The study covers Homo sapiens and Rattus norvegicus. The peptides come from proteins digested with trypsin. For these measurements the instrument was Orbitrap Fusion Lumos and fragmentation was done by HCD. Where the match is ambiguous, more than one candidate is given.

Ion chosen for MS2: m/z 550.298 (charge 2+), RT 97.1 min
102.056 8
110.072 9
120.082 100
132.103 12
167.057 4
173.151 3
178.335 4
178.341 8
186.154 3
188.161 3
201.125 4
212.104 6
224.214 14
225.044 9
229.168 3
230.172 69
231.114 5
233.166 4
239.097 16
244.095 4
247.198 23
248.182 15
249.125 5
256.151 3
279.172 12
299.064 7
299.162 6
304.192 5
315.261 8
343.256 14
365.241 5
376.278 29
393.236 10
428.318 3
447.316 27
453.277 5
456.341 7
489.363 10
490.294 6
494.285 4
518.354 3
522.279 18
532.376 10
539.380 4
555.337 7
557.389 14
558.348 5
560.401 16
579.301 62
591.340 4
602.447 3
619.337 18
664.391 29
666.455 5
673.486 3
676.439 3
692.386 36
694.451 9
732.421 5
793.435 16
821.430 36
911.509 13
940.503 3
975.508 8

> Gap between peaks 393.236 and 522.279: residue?
The gap comes to 129.043. The residue that fits is glutamate (E), residue mass 129.043.

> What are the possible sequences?
(tmt)-YEGIEFI
Match confidence: 0.98
Not ruled out: none

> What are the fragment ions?
imm E = 102.06, imm F = 120.08, y1 = 132.10, intact tag = 230.17, y2 = 279.17, a1 = 365.24, b1 = 393.24, a2 = 494.29, b2 = 522.28, b3 = 579.30, a4 = 664.39, b4 = 692.39, a5 = 793.44, b5 = 821.43
Probably co-isolated: (tmt)-IM(ox)ELQDILAK(tmt), charge 3, m/z 550.00; its peaks: y1 = 376.28, y2 = 447.32, b2 = 490.29, y3 = 560.40, b3 = 619.34, y4 = 673.49, b4 = 732.42, b6 = 975.51